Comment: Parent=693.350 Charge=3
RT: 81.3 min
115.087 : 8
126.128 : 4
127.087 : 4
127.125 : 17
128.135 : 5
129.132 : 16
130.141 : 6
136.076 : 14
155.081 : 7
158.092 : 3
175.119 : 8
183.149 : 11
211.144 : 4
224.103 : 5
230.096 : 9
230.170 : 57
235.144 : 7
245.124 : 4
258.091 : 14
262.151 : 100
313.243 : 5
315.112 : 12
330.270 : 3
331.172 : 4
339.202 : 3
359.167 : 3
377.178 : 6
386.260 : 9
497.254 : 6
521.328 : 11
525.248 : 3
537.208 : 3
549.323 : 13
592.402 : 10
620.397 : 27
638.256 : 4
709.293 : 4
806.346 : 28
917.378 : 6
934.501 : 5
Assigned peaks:
y1 +R 175.119
y2 +S 262.151
y3 +N[+0.9840] 377.178
y4 +C[+57.0215] 537.208
y5 +T 638.256
y6 +A 709.293
y7 +P 806.346
y1-17 158.092
y2-17 245.124
y3-18 359.167
y8-17 917.378
int PC[+57.0215]G 315.112
int PIQ 339.202
int PC[+57.0215]GPI 525.248
immonium Y 136.076
Suggested sequence: TKVYKPC[+57.0215]GPIQPATC[+57.0215]N[+0.9840]SR (confidence 0.90)
PTMs: carbamidomethylation on C7, carbamidomethylation on C15 and deamidation on N16
Elemental formula: C88H144N26O28S2
Calculated mass: 2077.0085 Da
Explained intensity: 43%
Bond coverage: 7 of 17
Order not fixed by the main ion series: T1-Q11

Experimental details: The sample analysed here came from Homo sapiens. The spectra were recorded with HCD fragmentation.